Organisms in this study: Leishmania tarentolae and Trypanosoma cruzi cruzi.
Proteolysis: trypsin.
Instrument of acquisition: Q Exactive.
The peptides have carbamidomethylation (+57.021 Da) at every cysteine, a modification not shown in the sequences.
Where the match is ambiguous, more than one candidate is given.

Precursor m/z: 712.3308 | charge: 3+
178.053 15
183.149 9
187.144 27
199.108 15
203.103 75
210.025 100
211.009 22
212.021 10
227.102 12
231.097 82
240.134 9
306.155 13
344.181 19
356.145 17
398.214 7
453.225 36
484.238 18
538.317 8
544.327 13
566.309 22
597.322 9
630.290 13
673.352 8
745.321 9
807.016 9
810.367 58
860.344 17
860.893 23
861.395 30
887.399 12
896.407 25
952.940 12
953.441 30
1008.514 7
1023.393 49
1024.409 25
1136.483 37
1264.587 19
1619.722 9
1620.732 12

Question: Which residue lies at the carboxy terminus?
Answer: Arginine, symbol R.

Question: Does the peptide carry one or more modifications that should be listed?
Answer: No modification to report.

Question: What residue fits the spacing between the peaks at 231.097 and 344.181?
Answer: The observed gap, 113.084, agrees with the residue mass of leucine or isoleucine (L/I), 113.084.

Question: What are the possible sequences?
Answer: TEIATPEEKIYDDEYYR (confidence 99%)

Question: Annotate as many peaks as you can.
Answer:
- 231.097: b2
- 203.103: a2
- 810.367: y12(2+)
- 1023.393: y7
- 1136.483: y8
- 861.395: y13(2+) 13C
- 896.407: y14(2+)
- 860.893: y13(2+)
- 344.181: b3
- 1264.587: y9
- 484.238: int. PEEK
- 356.145: int. PEE
- 860.344: y6
- 199.108: int. TP
- 630.290: y4
- 1620.732: y12 13C
- 887.399: y14-18(2+)
- 227.102: int. PE
- 952.940: y15(2+)
- 745.321: y5
- 1619.722: y12
- 597.322: int. PEEKI

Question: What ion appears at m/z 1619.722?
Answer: Peak m/z 1619.722 -> y12: the last 12 residues (PEEKIYDDEYYR), charge 1+.